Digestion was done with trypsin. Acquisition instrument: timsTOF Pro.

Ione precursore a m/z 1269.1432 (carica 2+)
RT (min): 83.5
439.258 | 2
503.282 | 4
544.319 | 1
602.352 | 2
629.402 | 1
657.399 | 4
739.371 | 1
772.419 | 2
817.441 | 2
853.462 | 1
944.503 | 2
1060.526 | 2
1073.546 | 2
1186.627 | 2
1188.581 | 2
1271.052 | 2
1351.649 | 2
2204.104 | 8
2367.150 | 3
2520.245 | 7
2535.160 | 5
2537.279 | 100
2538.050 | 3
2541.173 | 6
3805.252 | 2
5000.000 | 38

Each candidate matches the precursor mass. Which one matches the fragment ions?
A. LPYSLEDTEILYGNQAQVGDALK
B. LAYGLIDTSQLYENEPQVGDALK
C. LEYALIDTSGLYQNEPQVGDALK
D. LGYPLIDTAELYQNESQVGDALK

D
The counts of b and y ions that match are 2 for A, 2 for B, 2 for C and 14 for D.

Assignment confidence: 99%
Peak annotations: y5 (503.282), b5 (544.319), y6 (602.352), a6 (629.402), b6 (657.399), b7 (772.419), y8 (817.441), b9 (944.503), y10 (1060.526), b10 (1073.546), b11 (1186.627), y11 (1188.581), y12 (1351.649), y20 (2204.104), y21 (2367.150), parent (2537.279)